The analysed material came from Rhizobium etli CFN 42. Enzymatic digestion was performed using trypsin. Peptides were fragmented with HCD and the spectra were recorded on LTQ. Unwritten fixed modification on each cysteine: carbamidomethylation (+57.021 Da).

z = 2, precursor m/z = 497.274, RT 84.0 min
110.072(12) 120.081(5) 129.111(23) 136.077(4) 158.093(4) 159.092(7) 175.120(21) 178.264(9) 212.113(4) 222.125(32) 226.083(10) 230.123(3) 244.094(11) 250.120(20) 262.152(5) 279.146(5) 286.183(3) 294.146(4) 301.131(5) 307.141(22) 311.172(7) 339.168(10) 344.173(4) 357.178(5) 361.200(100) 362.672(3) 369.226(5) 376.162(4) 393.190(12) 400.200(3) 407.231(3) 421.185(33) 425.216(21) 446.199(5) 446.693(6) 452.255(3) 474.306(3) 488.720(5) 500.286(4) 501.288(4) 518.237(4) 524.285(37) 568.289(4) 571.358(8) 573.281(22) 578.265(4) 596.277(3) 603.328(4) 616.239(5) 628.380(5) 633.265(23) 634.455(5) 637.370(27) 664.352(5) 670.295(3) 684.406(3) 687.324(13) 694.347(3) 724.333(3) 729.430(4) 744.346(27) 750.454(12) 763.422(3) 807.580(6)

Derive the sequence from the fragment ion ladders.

For precursor m/z 497.274 and charge 2+: neutral mass 992.533 Da.

Reading the y ions from the C-terminus, with water plus a proton (19.018) as the start:
y1 175.120: +156.102 = R
y2 262.152: +87.032 = S
y3 425.216: +163.064 = Y
y4 524.285: +99.069 = V
y5 637.370: +113.085 = L/I
y6 750.454: +113.084 = L/I
Between the last y ion and the whole peptide (MH+): 243.09 = a gap, perhaps D + Q, or E + N, or G + W

b-ion ladder, read starting at the N-terminus, from a single proton (1.007):
b2 244.094: +243.087 = a gap, perhaps D + Q, or E + N, or G + W
b3 357.178: +113.084 = L/I

Result: {243.087}LLVYSR, incomplete where a mass is shown. Mass does not tell L from I, so L stands for either.

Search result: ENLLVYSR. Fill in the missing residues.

EN accounts for the 243.087 gap (calc. 243.086).
Whole peptide: calculated 992.529 Da, measured 992.533.

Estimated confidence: near certain
Assigned peaks: imm(Y) at 136.077, y1-17 at 158.093, y1 at 175.120, b2-18 at 226.083, b2 at 244.094, y2 at 262.152, b3-18 at 339.168, b3 at 357.178, y3 at 425.216, b4-18 at 452.255, y4 at 524.285, y5 at 637.370, y6 at 750.454